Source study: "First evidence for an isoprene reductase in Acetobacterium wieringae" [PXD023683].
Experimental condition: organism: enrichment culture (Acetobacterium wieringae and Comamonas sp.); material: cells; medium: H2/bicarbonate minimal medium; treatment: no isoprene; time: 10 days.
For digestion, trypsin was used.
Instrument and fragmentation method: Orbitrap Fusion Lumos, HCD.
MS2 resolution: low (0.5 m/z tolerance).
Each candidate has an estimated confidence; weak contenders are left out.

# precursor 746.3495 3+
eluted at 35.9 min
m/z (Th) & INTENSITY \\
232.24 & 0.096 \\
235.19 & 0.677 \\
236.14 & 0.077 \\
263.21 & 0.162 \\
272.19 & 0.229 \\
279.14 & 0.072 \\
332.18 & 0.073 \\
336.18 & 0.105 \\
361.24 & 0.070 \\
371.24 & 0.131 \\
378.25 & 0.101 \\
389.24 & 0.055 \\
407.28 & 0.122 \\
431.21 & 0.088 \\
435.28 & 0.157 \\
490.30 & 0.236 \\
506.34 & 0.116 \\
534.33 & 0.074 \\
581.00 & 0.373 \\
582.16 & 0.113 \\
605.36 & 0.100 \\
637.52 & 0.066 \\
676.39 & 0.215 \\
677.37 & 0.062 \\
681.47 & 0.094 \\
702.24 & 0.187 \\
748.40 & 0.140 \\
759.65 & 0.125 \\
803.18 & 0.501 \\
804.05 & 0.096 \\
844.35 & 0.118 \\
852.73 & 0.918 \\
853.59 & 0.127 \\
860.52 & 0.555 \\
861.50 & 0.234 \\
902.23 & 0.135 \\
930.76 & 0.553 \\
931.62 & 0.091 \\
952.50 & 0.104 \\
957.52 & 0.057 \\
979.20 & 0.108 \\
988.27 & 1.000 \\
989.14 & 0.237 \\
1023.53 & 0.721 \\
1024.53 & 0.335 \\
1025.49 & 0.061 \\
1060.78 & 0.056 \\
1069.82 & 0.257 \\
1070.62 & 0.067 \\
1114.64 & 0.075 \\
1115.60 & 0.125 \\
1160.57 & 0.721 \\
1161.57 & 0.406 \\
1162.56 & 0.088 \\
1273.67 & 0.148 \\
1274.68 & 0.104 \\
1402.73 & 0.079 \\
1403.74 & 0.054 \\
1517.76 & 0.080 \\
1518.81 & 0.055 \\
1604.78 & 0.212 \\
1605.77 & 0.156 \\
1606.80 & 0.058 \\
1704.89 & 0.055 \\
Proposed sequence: VYDGVVSDEIHYLAADEEGR - very high, 99%
Monoisotopic mass: 2236.0284 Da; Mass error: -0.8 ppm; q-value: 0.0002; Neutral mass: 2236.027 Da; Order taken from the database: L13-A14, G19-R20
Annotation: 988.27 [y(18)(2+)], 852.73 [y(15)(2+)], 1160.57 [y(10)], 1023.53 [y(9)], 235.19 [a(2)], 860.52 [y(8)], 930.76 [y(17)(2+)], 803.18 [y(14)(2+)], 1161.57 [y(10) M+1], 581.00 [y(10)(2+)], 1024.53 [y(9) M+1], 1069.82 [y(19)(2+)], 490.30 [y(4)], 861.50 [y(8) M+1], 676.39 [y(6)], 1604.78 [y(14)], 702.24 [y(12)(2+)], 263.21 [b(2)], 435.28 [b(4)], 1605.77 [y(14) M+1], 1273.67 [y(11)], 902.23 [y(16)(2+)], 759.65 [y(13)(2+)], 407.28 [a(4)], 506.34 [a(5)], 979.20 [y(18)-H2O(2+)], 1274.68 [y(11) M+1], 378.25 [b(3)], 605.36 [y(5)], 232.24 [y(2)], 1517.76 [y(13)], 1402.73 [y(12)], 534.33 [b(5)], 361.24 [y(3)], 637.52 [y(11)(2+)], 677.37 [y(6) M+1], 1060.78 [y(19)-H2O(2+)], 1518.81 [y(13) M+1], 1403.74 [y(12) M+1]